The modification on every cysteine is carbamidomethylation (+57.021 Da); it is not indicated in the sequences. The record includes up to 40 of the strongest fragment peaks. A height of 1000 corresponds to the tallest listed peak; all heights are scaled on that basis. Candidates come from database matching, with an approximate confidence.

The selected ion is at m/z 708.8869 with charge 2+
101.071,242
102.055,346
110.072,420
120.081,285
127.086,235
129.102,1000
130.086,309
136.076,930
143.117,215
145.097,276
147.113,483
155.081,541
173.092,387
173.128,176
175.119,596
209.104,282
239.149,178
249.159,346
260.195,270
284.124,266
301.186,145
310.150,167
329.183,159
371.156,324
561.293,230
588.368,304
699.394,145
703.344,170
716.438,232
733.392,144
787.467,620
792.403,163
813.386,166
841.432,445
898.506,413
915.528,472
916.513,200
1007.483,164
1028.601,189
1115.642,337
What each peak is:
147.113: y1 +K
260.195: y2 +L
588.368: y5 +SQI
716.438: y6 +Q
787.467: y7 +A
915.528: y8 +Q
1028.601: y9 +L
1115.642: y10 +S
173.092: b2 +AT
129.102: y1-H2O
130.086: y1-NH3
699.394: y6-NH3
898.506: y8-NH3
155.081: b2-H2O
284.124: b3-H2O
371.156: b4-H2O
145.097: a2
329.183: internal SLQ
101.071: immonium Q
102.055: immonium E
Match: ATESLQAQSQILK - very high
Molecular formula: C60H105N17O22; Calculated monoisotopic mass: 1415.7620 Da; Share of listed intensity explained: 56%; Bond coverage: 9 of 12; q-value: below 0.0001; Neutral mass: 1415.759 Da; Residues whose order the peaks leave open: A1-T2, S9-I11

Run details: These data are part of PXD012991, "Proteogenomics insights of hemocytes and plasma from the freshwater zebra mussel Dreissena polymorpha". This sample is of Dreissena polymorpha origin. The proteins underwent trypsin digestion. Acquisition instrument: Q Exactive.